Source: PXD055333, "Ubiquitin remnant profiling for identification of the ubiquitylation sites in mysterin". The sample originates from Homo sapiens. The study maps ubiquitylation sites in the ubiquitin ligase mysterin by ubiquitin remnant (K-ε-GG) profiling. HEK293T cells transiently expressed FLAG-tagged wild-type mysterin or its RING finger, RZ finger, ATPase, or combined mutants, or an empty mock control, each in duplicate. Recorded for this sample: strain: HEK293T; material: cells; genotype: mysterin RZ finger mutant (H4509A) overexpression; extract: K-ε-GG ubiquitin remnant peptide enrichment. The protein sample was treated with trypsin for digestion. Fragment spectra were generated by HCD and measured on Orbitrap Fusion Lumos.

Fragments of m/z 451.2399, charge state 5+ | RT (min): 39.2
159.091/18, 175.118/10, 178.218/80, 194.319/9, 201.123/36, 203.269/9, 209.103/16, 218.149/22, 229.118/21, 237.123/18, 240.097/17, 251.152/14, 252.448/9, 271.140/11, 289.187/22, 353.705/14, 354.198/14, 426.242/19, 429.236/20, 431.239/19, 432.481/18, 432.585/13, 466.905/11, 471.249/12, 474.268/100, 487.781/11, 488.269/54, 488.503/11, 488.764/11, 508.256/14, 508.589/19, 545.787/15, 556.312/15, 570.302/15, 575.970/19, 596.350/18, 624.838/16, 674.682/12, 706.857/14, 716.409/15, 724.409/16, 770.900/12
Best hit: VEQIK(gg)EYHHLHQAVHAAK - 0.99
Molecular formula: C100H154N32O28; Precursor mass error: +0.9 ppm; Bonds covered: 11 of 17; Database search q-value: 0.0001; Protein match: E3 ubiquitin-protein ligase RNF213 (RNF213, Q63HN8); Residues: 1340-1357; Protein's organism: Homo sapiens; Measured neutral mass: 2251.163 Da; Residues the ladder does not order: V1-E2, Q3-E6, A13-V14, A17-K18
Explained peaks: 218.149 [y2], 289.187 [y3], 426.242 [y4], 596.350 [y6], 724.409 [y7], 431.239 [y8(2+)], 487.781 [y9(2+)], 556.312 [y10(2+)], 624.838 [y11(2+)], 471.249 [y12(3+)], 229.118 [b2], 354.198 [y7-NH3(2+)], 201.123 [a2]